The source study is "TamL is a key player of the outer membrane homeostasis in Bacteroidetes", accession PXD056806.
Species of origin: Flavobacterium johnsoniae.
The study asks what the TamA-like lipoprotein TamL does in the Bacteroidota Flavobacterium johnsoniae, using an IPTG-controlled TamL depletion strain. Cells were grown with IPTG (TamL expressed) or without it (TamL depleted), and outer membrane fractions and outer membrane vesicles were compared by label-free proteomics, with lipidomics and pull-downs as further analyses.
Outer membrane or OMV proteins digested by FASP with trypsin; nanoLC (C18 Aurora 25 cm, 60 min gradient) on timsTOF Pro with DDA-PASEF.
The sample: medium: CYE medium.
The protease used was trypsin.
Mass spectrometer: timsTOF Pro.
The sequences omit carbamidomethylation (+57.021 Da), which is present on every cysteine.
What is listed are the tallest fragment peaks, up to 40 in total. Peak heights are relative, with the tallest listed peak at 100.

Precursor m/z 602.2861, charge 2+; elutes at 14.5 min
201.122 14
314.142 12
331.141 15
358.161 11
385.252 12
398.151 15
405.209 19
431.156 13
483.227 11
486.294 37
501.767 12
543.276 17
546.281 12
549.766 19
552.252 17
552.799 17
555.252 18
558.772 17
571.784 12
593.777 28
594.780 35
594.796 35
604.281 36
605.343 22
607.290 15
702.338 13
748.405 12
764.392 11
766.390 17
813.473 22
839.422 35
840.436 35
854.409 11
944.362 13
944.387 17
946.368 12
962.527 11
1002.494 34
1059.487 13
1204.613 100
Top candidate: SNYTDHPEIK - 99%
Chemical formula: C52H78N14O19 | Calculated mass: 1202.5568 Da | Precursor error: +0.7 ppm | Source protein: histidine kinase (Fjoh_2879, A5FFW7) | Protein's organism: Flavobacterium johnsoniae | Order not fixed by the main ion series: T4-H6, P7-K10
Marked peaks:
486.294,y4
839.422,y7
1002.494,y8
558.772,y9²⁺
605.343,y5-H2O
549.766,y9-H2O²⁺
593.777,precursor-NH3²⁺